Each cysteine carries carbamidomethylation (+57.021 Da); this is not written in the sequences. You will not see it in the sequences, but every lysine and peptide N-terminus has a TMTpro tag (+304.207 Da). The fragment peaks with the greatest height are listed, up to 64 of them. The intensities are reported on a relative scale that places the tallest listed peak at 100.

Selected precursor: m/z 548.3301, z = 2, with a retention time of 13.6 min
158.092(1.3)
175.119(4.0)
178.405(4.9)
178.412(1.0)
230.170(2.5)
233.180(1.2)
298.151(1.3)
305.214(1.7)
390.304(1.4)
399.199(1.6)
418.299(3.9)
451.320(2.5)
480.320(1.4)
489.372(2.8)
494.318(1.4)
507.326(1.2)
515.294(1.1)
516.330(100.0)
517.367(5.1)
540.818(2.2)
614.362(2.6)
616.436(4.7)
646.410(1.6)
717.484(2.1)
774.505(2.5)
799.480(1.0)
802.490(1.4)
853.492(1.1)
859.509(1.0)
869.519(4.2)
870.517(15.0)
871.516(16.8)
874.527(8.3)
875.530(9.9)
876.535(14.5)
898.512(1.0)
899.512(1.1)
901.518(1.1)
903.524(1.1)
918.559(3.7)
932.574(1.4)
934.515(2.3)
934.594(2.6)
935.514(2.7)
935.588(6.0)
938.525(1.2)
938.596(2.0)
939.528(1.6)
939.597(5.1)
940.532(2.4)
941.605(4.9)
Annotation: y1 +R (175.119); b1 +L (418.299); b2 +V (517.367); b3 +V (616.436); b4 +T (717.484); b5 +G (774.505); y1-NH3 (158.092); y5-CH4SO (515.294); y6-CH4SO (614.362); b6-H2O (903.524); a1 (390.304); a2 (489.372); parent-CH4SO^2+ (516.330); tag ion (305.214)
Candidate sequences:
#1 LVVTGM[Oxidation]R	fairly confident, 90%
Chemical formula: C41[13C]7H87N11[15N]2O13S
Mass error: +1.3 ppm
Share of listed intensity explained: 50%
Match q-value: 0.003
Taxon: Homo sapiens
Observed mass: 1094.646 Da

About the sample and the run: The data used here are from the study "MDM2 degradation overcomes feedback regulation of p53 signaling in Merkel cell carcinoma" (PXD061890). The sample derives from Homo sapiens. The study tests whether degrading MDM2 (KTX-049, KT-253) activates p53 more potently than inhibiting it (DS-3032) in Merkel cell carcinoma. In this dataset, virus-positive MCC cell lines MKL-1 and WaGa were treated in triplicate with DMSO, KTX-049 or DS-3032 for 1 or 24 h. Their proteomes were profiled by TMT multiplexing, with each run being one fraction of a cell-line plex. Protein digestion was performed with trypsin. The fragmentation method was HCD, and the measurements were made on Orbitrap Fusion Lumos.